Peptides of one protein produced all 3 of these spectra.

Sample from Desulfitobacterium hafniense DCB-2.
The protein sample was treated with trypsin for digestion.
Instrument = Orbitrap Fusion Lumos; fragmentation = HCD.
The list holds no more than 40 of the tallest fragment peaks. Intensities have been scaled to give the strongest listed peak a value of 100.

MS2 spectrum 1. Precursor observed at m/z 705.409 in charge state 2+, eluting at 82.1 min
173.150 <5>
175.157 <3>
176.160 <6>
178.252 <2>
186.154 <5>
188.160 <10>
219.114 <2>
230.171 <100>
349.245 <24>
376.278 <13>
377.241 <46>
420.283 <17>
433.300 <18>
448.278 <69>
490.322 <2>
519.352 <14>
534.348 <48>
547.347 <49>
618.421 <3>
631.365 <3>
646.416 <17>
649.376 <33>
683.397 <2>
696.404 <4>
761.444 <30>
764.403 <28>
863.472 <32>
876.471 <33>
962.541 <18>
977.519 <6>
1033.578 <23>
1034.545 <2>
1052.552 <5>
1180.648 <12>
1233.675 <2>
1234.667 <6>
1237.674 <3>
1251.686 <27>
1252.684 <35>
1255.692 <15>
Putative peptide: [+229.1629]-FAVVDDTGK[+229.1629], 99%
Assignments:
cleaved tag 230.171
b2 448.278
b3 547.347
y3 534.348
b1 377.241
b6 876.471
y4 649.376
y6 863.472
b5 761.444
y5 764.403
a1 349.245
y8 1033.578
y7 962.541
y2 433.300
b4 646.416
a2 420.283
a3 519.352
y1 376.278
b7 977.519
precursor-H2O(2+) 696.404
a4 618.421
y4-H2O 631.365
b8 1034.545

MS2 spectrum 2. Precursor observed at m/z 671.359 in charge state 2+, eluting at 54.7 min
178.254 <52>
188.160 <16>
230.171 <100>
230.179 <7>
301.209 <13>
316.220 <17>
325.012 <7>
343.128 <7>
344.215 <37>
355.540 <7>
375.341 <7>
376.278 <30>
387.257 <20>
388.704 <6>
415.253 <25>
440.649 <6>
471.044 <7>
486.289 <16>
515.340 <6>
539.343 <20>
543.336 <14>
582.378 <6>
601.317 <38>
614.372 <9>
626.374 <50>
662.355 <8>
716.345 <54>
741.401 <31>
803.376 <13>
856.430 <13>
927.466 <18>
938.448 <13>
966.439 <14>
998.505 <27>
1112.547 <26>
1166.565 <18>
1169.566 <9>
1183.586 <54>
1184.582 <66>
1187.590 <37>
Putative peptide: [+229.1629]-NAADDSYK[+229.1629], 99%
Assignments:
cleaved tag 230.171
b5 716.345
y3 626.374
b4 601.317
b1 344.215
y4 741.401
y1 376.278
y7 998.505
b2 415.253
a2 387.257
y2 539.343
y6 927.466
a1 316.220
b3 486.289
b7 966.439
a7 938.448
b6 803.376
y5 856.430
precursor-H2O(2+) 662.355

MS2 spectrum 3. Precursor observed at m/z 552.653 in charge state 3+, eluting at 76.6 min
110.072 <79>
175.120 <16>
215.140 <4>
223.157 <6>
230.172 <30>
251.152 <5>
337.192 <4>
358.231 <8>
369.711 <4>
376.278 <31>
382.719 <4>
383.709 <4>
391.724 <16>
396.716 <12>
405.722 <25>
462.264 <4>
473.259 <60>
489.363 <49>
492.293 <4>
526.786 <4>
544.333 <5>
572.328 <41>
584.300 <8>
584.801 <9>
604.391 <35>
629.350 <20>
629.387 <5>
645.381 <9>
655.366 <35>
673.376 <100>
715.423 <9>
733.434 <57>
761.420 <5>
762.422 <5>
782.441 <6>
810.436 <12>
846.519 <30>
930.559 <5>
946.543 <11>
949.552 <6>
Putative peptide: [+229.1629]-QDVTHLEDLK[+229.1629], 99%
Assignments:
b4 673.376
immonium H 110.072
b2 473.259
y4 733.434
y2 489.363
b3 572.328
b4-H2O 655.366
y3 604.391
y1 376.278
y5 846.519
cleaved tag 230.172
b5(2+) 405.722
b5-H2O(2+) 396.716
b5 810.436
b8(2+) iso1 584.801
y4-H2O 715.423
a4 645.381
b8(2+) 584.300
b1 358.231
internal HL-CO 223.157
a5 782.441
internal HL 251.152
a3 544.333
b6(2+) 462.264
y6(2+) 492.293
b7(2+) 526.786

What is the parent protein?
RNA binding S1 domain protein (Dhaf_1388, B8G2C6).

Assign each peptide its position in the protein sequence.
NAADDSYK (262-269), FAVVDDTGK (327-335), QDVTHLEDLK (631-640).

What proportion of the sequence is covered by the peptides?
covered=27; length=721 residues; coverage=4%